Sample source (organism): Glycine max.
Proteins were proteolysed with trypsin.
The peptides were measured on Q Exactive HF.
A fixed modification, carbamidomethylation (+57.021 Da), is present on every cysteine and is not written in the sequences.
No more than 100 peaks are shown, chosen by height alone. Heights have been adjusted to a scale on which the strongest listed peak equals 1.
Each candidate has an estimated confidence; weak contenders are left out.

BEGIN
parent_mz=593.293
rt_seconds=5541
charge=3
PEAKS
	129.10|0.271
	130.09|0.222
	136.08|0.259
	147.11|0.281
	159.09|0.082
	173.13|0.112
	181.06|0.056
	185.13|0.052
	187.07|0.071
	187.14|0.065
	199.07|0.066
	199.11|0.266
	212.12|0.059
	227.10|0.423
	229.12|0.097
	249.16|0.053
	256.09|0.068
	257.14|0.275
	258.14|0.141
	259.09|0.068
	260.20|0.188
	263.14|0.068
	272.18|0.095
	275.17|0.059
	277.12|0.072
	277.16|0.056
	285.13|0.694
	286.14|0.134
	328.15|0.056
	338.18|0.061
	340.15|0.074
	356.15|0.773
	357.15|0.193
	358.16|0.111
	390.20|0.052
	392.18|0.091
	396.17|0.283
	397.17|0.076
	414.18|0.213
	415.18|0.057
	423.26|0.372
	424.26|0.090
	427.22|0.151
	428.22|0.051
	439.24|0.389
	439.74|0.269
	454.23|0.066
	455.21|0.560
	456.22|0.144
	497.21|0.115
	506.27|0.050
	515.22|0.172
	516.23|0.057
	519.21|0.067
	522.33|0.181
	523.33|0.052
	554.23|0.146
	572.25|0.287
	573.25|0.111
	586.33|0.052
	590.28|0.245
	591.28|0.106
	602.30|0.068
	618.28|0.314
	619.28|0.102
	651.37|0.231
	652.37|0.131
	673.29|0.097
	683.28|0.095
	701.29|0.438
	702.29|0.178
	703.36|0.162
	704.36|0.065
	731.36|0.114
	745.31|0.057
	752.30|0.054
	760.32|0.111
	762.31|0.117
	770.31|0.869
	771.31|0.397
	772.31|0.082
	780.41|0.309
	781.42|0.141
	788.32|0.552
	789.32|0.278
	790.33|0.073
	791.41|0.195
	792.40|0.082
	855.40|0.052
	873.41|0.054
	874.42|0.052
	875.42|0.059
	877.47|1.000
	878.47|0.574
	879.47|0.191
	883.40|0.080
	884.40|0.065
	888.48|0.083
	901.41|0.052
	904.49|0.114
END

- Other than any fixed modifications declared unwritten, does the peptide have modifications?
  No, none to report.

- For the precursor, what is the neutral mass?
  Neutral mass: 1776.857 Da; formula: (m/z − 1.00728) × 3.

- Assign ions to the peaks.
  y1 +K: 147.11
y2 +L: 260.20
y3 +Y: 423.26
y4 +V: 522.33
y5 +E: 651.37
y6 +E: 780.41
y7 +P: 877.47
y7 2+: 439.24
b2 +HF: 285.13
b3 +E: 414.18
b4 +T: 515.22
b5 +G: 572.25
b6 +E: 701.29
b7 +S: 788.32
b8 +L: 901.41
y1-H2O: 129.10
y1-NH3: 130.09
b3-H2O: 396.17
b4-H2O: 497.21
b5-H2O: 554.23
b6-H2O: 683.28
b7-H2O: 770.31
b8-H2O: 883.40
a2: 257.14
a6: 673.29
a8: 873.41
int GE: 187.07
int PE-CO: 199.11
int PE: 227.10
int EV: 229.12
int YL-CO: 249.16
int EE: 259.09
int VY: 263.14
int FE: 277.12
int YL: 277.16
int EEV-H2O: 340.15
int PEE: 356.15
int EEV: 358.16
int EVY: 392.18
int ESLP: 427.22
int PEEV: 455.21
int PEEVY: 618.28
int PEEVYL: 731.36
Y immonium: 136.08
b2 13C: 286.14
int PEE 13C: 357.15
b3-H2O 13C: 397.17
b3 13C: 415.18
y3 13C: 424.26
int ESLP 13C: 428.22
y7 2+ 13C: 439.74
int PEEV 13C: 456.22
b4 13C: 516.23
y4 13C: 523.33
b5 13C: 573.25
int PEEVY 13C: 619.28
y5 13C: 652.37
b6 13C: 702.29
b7-H2O 13C: 771.31
b7-H2O 13C2: 772.31
y6 13C: 781.42
b7 13C: 789.32
b7 13C2: 790.33
a8 13C: 874.42
y7 13C: 878.47
y7 13C2: 879.47
b8-H2O 13C: 884.40

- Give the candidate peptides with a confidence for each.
  HFETGESLPEEVYLK (confidence 99%)

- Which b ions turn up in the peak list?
  b2, b3, b4, b5, b6, b7 and b8.

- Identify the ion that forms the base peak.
  m/z 877.47 represents y7, namely the last 7 residues (PEEVYLK), charge 1+.

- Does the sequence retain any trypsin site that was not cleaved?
  No site was missed.

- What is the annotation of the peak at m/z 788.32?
  The ion at m/z 788.32 is b7, corresponding to the first 7 residues (HFETGES), charge 1+.